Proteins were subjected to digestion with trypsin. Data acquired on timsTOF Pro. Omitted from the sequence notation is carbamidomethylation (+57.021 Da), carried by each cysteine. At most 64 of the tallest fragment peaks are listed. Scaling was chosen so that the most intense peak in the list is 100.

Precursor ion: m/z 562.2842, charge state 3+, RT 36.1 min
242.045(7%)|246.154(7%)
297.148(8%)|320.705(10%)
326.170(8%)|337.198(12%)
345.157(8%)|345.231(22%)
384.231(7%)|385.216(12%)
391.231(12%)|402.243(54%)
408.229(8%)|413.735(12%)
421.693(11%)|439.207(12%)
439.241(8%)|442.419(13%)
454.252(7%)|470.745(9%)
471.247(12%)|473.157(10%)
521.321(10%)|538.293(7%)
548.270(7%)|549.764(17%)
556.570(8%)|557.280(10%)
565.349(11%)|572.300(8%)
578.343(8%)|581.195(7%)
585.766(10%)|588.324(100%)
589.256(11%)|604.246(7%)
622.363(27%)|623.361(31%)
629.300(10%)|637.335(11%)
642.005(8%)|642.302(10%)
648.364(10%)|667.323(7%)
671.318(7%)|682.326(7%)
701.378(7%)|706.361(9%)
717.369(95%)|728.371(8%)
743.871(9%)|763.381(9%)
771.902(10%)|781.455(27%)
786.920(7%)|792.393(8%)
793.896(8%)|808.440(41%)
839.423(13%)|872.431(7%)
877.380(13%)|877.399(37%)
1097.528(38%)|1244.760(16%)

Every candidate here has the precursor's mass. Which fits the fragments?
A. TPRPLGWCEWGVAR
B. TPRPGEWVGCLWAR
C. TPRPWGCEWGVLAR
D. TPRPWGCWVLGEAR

Answer: A
Counting the matched b and y ions gives 14 for A, 3 for B, 4 for C and 3 for D.

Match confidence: confident
Peak identities: 588.32 (y5); 717.37 (y6); 402.24 (y4); 808.44 (b7); 1097.53 (b9); 877.40 (y7); 622.36 (b6); 345.23 (y3); 385.22 (y4-17); 337.20 (b3-18); 439.21 (y7^2); 565.35 (b5); 642.30 (b10^2); 521.32 (internal PRPLG); 743.87 (y12^2); 792.39 (y13^2); 246.15 (y2)